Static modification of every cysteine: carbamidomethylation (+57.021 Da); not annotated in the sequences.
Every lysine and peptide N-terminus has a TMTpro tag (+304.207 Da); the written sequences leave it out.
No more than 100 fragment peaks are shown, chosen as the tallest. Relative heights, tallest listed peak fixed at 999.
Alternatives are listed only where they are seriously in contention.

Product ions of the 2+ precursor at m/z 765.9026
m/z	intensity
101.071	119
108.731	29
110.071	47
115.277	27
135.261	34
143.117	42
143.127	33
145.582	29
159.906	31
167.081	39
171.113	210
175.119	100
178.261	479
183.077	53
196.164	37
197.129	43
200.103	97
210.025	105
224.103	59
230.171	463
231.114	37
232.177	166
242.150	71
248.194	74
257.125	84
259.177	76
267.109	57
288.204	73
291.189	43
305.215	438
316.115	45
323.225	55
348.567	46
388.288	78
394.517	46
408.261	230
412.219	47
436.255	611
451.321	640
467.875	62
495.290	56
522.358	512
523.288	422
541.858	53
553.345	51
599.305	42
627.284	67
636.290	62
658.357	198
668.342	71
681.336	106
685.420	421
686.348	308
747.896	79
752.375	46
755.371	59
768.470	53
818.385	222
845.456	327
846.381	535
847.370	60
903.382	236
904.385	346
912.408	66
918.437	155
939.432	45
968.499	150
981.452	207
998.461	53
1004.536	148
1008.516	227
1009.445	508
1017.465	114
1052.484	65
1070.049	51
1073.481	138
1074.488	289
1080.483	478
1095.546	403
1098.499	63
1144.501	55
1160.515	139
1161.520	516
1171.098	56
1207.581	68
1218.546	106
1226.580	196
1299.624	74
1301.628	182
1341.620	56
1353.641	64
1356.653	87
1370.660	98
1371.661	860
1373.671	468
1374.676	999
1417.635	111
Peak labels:
  305.215 whole tag
  408.261 a1
  436.255 b1
  451.321 y1
  495.290 a2
  522.358 y2
  523.288 b2
  658.357 a3
  668.342 b3-H2O
  685.420 y3
  686.348 b3
  818.385 a4
  845.456 y4
  846.381 b4
  981.452 a5
  1008.516 y5
  1009.445 b5
  1052.484 a6
  1080.483 b6
  1095.546 y6
Top hit: MSYCYAK (0.99)
Modified residues: only the fixed ones; Elemental formula: C56[13C]14H109N11[15N]4O18S2; Precursor error: +2.5 ppm; Explained intensity: 41%; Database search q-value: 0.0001; Protein: Fibrillin-1 (Fbn1, Q61554); Protein positions: 2060-2066; Organism: Mus musculus; Measured neutral mass: 1529.791 Da

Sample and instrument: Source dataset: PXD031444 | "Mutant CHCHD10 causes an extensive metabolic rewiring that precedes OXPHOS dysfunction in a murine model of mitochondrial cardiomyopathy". Taxonomy: Mus musculus. The study asks how mutant CHCHD10 drives metabolic rewiring and the mitochondrial integrated stress response in the heart before bioenergetic failure. Heart tissue from CHCHD10 knock-in mutant mice and wild-type controls was profiled by proteomics. Experimental condition: material: heart. The protease used was trypsin. The fragmentation method was HCD, and the measurements were made on Orbitrap Fusion Lumos.